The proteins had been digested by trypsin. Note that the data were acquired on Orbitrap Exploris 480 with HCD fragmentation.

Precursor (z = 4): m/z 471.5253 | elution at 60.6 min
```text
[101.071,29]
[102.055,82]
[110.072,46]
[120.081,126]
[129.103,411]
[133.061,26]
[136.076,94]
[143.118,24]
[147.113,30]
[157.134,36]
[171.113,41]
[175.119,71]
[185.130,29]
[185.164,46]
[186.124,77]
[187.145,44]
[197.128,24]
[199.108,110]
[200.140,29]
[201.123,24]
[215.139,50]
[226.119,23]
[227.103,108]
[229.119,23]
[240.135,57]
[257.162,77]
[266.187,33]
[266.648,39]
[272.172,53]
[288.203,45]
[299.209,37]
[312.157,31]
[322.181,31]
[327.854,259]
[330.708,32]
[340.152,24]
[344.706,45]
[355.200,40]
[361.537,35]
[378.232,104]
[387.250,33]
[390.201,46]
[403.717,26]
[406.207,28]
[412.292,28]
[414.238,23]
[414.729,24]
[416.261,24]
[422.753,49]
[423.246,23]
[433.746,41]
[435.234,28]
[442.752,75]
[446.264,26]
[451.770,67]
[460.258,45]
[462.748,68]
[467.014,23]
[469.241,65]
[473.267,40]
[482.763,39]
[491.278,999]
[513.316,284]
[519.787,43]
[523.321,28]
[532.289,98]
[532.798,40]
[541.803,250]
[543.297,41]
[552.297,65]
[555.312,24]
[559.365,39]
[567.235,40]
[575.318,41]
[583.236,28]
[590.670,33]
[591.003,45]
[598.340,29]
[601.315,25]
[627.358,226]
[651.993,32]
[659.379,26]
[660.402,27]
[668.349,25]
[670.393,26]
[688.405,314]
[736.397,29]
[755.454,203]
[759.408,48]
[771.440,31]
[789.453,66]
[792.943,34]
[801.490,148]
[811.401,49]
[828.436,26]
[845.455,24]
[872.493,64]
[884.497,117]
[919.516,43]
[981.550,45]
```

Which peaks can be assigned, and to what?
y8++ = 491.278; b6 = 688.405; y4 = 513.316; y8+++ = 327.854; y9++ = 541.803; y5 = 627.358; y6 = 755.454; b7 = 801.490; imm(F) = 120.081; y7 = 884.497; int. TP = 199.108; int. PE = 227.103; y6++ = 378.232; imm(E) = 102.055; y4++ = 257.162; int. GK = 186.124; y7++ = 442.752; y1 = 175.119; b8++ = 451.770; int. PEKN = 469.241; int. IT = 215.139; int. LFE = 390.201; y15+++ isotope = 591.003; y8 = 981.550; y2 = 288.203; b6++ = 344.706; int. IT-CO = 187.145; b2 = 171.113; y7-H2O++ = 433.746; int. PEK = 355.200; y9-H2O++ = 532.798; b5 = 559.365; y8-NH3++ = 482.763; b3 = 299.209; y9+++ = 361.537; y13++ = 792.943; y15+++ = 590.670; imm(Q) = 101.071; y10++ = 598.340; y12++ = 736.397; b4 = 412.292; b6-H2O = 670.393; a2 = 143.118; y3 = 416.261; int. IT-H2O = 197.128; int. PQ = 226.119

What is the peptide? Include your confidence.
- LGKLFEITPEKNPQLR | 99%

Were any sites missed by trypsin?
Uncut after K3 and K11; total 2.

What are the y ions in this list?
y1, y2, y3, y4, y5, y6, y7, y8, y9, y10, y12, y13 and y15.

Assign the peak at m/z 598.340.
Assignment for m/z 598.340: y10++, i.e. the last 10 residues (ITPEKNPQLR), charge 2+.

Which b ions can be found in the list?
b2, b3, b4, b5, b6, b7 and b8.